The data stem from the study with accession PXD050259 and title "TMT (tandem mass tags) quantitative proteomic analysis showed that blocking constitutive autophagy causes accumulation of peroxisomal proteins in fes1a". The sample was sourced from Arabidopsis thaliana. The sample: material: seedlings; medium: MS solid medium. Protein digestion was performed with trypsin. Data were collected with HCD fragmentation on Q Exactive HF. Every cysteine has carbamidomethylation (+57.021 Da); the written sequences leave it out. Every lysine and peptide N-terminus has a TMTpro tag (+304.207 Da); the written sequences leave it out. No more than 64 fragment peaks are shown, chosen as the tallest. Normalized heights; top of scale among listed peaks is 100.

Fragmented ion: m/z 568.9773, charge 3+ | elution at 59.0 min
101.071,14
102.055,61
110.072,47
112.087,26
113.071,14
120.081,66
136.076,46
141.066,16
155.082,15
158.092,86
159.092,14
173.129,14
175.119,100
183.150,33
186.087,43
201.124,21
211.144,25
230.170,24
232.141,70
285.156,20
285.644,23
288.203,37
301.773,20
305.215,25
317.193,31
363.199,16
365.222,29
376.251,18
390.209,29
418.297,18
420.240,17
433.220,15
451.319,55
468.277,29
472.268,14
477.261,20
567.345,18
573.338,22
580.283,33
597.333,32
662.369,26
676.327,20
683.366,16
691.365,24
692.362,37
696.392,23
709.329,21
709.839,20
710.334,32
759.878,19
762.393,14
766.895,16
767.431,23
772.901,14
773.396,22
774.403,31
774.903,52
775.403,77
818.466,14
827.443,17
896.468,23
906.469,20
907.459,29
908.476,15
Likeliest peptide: AQEEVDRVLEGR
Match probability: 0.99
Close rivals: n/a
Modified residues: only the fixed ones | Formula: C65[13C]7H122N20[15N]2O25 | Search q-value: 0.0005 | Order taken from the database: Q2-E4, V5-D6, V8-E10
Annotated peaks: 101.071 Imm-Q, 102.055 Imm-E, 112.087 Imm-R-NH3, 158.092 y1-NH3, 175.119 y1, 232.141 y2, 305.215 tag ion, 365.222 y6++, 376.251 b1, 472.268 y8++, 573.338 y5, 762.393 b4, 827.443 y7-NH3